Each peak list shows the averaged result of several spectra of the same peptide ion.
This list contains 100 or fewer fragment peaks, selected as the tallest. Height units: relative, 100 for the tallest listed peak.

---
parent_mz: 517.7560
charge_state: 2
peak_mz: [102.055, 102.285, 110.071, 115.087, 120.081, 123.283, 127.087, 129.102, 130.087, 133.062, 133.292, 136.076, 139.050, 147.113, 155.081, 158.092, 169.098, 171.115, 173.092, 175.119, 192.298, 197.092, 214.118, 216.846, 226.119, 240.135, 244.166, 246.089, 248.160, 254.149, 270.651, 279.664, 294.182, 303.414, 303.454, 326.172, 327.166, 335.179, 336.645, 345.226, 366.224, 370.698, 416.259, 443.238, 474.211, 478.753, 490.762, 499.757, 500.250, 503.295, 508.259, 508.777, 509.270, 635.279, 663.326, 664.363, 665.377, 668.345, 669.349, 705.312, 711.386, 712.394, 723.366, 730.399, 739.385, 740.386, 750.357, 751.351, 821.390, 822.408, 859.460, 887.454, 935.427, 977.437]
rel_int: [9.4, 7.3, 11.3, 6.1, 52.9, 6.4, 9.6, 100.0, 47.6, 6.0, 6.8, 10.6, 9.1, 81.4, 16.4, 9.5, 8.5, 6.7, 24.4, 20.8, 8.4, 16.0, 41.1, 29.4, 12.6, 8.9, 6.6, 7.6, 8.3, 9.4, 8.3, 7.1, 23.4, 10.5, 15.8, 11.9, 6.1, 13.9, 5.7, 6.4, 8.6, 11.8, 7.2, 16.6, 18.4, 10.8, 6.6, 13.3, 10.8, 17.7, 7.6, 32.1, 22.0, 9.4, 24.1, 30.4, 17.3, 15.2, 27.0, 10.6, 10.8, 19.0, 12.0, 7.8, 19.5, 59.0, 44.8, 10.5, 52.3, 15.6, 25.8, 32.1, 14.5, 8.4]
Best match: VNASC[Carbamidomethyl]SAAVR 0.99
Modified residues: carbamidomethylation on C5
Formula: C40H71N15O15S
Calculated mass: 1033.4975 Da
Bonds covered: 8 of 9
Order not shown by the fragments: A8-V9
Peak annotations: [(158.092, "y1-17"), (175.119, "y1"), (197.092, "b2-17"), (214.118, "b2"), (345.226, "y3"), (416.259, "y4"), (503.295, "y5"), (663.326, "y6"), (750.357, "y7"), (751.351, "y7 13C"), (821.390, "y8"), (935.427, "y9")]

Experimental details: Sample origin: Escherichia coli. The data were collected using HCD fragmentation.